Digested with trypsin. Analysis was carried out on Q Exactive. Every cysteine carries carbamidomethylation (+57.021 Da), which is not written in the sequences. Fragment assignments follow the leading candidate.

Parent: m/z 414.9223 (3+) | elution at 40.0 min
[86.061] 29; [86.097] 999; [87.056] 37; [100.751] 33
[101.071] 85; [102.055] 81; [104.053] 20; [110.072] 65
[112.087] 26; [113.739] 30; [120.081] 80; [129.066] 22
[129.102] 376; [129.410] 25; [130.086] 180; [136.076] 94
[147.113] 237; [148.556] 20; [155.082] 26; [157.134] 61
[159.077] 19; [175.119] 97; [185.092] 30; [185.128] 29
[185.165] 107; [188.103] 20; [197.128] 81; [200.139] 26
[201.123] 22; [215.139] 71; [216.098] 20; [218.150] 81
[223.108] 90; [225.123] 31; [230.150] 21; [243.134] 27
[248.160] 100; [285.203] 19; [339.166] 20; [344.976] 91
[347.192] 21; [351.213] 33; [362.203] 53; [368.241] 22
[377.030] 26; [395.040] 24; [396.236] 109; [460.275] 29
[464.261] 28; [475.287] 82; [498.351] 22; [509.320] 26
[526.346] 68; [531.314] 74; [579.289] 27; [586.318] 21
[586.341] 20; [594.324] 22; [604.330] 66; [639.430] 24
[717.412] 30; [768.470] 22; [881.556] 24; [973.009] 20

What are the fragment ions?
147.113 [y1 +K], 248.160 [y2 +T], 362.203 [y3 +N], 475.287 [y4 +L], 604.330 [y5 +E], 717.412 [y6 +L], 285.203 [b2 +RK], 526.346 [b4 +LQ], 639.430 [b5 +L], 768.470 [b6 +E], 881.556 [b7 +L], 129.102 [y1-18], 130.086 [y1-17], 230.150 [y2-18], 586.318 [y5-18], 509.320 [b4-17], 498.351 [a4], 188.103 [internal NT-28], 215.139 [internal LE-28], 216.098 [internal NT], 225.123 [internal LE-18], 243.134 [internal LE], 86.097 [L/I immonium], 87.056 [N immonium], 101.071 [Q immonium], 102.055 [E immonium], 112.087 [R-17 immonium]

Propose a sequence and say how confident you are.
1. RKLQLELNTK (0.99)

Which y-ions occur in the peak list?
y1, y2, y3, y4, y5 and y6.

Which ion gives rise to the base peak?
m/z 86.097 is labelled L/I immonium, which refers to the immonium ion of leucine or isoleucine.

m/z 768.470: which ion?
Assignment for m/z 768.470: b6, i.e. the first 6 residues (RKLQLE), charge 1+.